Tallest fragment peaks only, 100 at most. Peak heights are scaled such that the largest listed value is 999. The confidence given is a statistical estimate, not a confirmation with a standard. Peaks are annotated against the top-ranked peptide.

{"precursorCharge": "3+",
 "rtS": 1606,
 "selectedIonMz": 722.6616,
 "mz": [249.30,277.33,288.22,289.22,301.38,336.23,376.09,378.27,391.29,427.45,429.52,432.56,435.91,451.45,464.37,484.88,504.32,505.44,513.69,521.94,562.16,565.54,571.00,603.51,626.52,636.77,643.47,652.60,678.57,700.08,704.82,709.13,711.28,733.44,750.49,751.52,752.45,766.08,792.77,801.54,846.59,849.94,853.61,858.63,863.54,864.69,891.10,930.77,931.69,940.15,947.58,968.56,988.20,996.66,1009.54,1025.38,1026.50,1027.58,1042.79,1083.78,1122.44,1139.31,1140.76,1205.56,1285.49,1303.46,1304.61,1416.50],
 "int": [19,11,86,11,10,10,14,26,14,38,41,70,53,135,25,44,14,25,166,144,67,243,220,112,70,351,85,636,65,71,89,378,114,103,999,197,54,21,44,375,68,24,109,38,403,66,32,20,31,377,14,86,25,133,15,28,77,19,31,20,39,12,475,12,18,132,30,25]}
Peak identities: y2 at 288.22, y3 at 451.45, y4 at 565.54, y5 at 636.77, y6 at 750.49, y7 at 863.54, y7^2 at 432.56, y8 at 1026.50, b1 at 301.38, b2 at 429.52, b5 at 853.61, b6 at 968.56, b7 at 1025.38, b8 at 1140.76, b8^2 at 571.00, b9 at 1303.46, b9^2 at 652.60, b10^2 at 709.13, b11^2 at 766.08, b12^2 at 801.54, b13^2 at 858.63, b14^2 at 940.15, b15^2 at 996.66, y6-NH3 at 733.44, y7-NH3 at 846.59, b4-H3PO4 at 626.52, b8-H3PO4 at 1042.79, b8-H3PO4^2 at 521.94, b9-H3PO4 at 1205.56, b9-H3PO4^2 at 603.51, b9-H2O^2 at 643.47, b10-H2O^2 at 700.08, b14-H3PO4^2 at 891.10, y8^2 or b7^2 at 513.69, y6+i at 751.52, y7+i at 864.69, y8+i at 1027.58, b9+i at 1304.61
Match: [TMT6plex]-AQS[Phospho]QEDGDYINANYIR (prob. 99%)
Mods: a TMT 6/10/11-plex tag on the N-terminus and phosphorylation on S3
Intensity explained: 87%
Cleavages seen: 13 of 15
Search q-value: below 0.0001
Organism: Homo sapiens
Neutral mass: 2164.963 Da

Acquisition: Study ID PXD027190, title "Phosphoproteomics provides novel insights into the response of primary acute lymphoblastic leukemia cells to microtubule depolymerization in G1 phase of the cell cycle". Sampled organism(s): Homo sapiens. The study asks which protein expression and phosphorylation changes follow microtubule depolymerization by vincristine in G1-phase primary acute lymphoblastic leukemia cells. Elutriated G1 cells were treated with vehicle or vincristine for 12 h, with or without palbociclib pretreatment to block death induction, in biological triplicate and measured by TMT-multiplexed phosphoproteomics and total proteomics. Proteolytic enzyme: trypsin. Instrument used: Orbitrap Fusion Lumos. Fragment tolerance: 0.5 m/z.